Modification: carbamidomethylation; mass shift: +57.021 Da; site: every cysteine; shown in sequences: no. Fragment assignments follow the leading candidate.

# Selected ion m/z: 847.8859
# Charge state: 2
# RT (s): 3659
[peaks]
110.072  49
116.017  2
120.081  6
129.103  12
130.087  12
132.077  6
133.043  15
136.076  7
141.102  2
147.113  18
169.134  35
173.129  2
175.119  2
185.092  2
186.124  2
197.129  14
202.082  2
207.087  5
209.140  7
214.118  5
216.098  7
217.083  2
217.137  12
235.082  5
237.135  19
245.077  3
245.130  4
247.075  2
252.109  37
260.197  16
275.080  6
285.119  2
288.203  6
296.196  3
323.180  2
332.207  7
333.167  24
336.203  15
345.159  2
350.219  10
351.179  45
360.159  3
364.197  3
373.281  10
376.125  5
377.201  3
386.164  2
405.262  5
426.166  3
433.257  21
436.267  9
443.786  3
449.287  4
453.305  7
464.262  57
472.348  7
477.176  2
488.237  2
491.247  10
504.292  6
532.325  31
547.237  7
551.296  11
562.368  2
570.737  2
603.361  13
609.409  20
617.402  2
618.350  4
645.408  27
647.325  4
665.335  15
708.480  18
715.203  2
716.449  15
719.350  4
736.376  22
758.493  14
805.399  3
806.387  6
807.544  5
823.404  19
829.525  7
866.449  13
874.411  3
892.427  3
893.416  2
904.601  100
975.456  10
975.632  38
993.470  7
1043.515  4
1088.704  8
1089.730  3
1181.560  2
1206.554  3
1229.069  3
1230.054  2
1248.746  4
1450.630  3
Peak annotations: y_1 = 147.113, y_3 = 377.201, y_5 = 618.350, y_8 = 1043.515, y_9 = 1206.554, y_11 = 1450.630, b_2 = 245.130, b_3 = 360.159, y_1-H2O = 129.103, y_1-NH3 = 130.087, y_4-NH3 = 488.237, a_2 = 217.137, immonium F = 120.081, immonium Y = 136.076
Proposed sequence: LMDEYDFYLQTEK [90%]
Modified residues: none; Chemical formula: C77H111N15O26S; Calculated mass: 1693.7545 Da; Precursor mass error: +1.6 ppm; Share of listed intensity explained: 9%; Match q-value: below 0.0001; Stretches of unproven order: L1-M2, D6-Y8, L9-Q10, T11-E12

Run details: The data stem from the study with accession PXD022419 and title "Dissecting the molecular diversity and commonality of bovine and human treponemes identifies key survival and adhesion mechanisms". Comparative genomics of bovine digital dermatitis treponemes, human treponemes and a bovine gastrointestinal treponeme, supported by shotgun proteomics of the sequenced strains grown in routine culture. Proteomes were used to confirm expression of genes unique to bovine strains, such as the phosphate utilisation cluster and the mannuronic acid sugar pathway. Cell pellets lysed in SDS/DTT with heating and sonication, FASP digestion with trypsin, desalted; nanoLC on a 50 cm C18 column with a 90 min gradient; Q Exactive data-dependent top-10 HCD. Sample conditions: material: cell pellet. The protease here was trypsin. Recorded on Q Exactive.